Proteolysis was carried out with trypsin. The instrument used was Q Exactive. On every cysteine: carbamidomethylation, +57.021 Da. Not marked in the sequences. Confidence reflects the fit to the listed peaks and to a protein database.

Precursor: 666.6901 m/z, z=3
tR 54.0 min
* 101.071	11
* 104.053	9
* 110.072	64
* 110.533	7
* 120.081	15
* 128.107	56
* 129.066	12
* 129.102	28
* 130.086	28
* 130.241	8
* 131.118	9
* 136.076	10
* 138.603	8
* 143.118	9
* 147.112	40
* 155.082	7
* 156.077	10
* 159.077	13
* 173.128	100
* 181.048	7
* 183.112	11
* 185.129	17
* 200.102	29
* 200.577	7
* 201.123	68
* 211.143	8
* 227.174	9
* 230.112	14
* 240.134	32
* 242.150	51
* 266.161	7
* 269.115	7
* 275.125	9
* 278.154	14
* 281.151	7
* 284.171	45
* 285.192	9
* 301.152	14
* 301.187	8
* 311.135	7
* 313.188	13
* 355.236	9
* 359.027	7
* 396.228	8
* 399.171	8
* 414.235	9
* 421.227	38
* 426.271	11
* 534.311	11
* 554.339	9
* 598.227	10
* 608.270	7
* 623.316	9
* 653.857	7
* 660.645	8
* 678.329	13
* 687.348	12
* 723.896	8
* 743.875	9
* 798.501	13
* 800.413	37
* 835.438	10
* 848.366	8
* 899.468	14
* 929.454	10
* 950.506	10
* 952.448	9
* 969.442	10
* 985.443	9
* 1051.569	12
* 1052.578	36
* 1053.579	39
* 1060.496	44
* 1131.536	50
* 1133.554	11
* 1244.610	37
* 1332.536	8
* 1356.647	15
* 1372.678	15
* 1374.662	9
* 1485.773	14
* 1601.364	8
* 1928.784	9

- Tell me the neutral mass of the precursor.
  Evaluating 3 × (m/z − 1.00728) gives 1997.048 Da.

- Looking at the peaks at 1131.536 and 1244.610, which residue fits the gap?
  The gap amounts to 113.074; the matching residue is leucine or isoleucine (L/I) at residue mass 113.084.

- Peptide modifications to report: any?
  Nope.

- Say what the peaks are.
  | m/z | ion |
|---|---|
| 101.071 | imm(Q) |
| 104.053 | imm(M) |
| 110.072 | imm(H) |
| 129.066 | internal GA |
| 129.102 | y1-H2O |
| 130.086 | y1-NH3 |
| 147.112 | y1 |
| 159.077 | internal TG |
| 173.128 | a2 |
| 183.112 | b2-H2O |
| 185.129 | internal AL |
| 200.102 | internal GAA |
| 201.123 | b2 |
| 227.174 | internal LL |
| 230.112 | internal TGA |
| 240.134 | b3-H2O |
| 242.150 | internal LQ |
| 266.161 | y2-H2O |
| 275.125 | internal HH |
| 284.171 | y2 |
| 301.152 | internal TGAA |
| 313.188 | internal QLA |
| 355.236 | internal LLQ |
| 421.227 | y3 |
| 426.271 | internal ALLQ |
| 534.311 | y4 |
| 678.329 | y11-NH3 2+ |
| 800.413 | y6 |
| 835.438 | y14 2+ |
| 899.468 | y16 2+ |
| 929.454 | y7 |
| 1052.578 | b11-NH3 |
| 1053.579 | b11-NH3 iso1 |
| 1060.496 | y8 |
| 1131.536 | y9 |
| 1244.610 | y10 |
| 1372.678 | y11 |
| 1485.773 | y12 |

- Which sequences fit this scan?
  VTGAALLQLAMEHEIHHK [99%]

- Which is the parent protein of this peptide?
  DinB family protein (PV946_10230, A0AAP3YEB3), residues 116 to 133.

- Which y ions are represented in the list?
  y1, y2, y3, y4, y6, y7, y8, y9, y10, y11, y12, y14 and y16.

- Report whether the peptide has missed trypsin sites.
  Missed cleavages: none.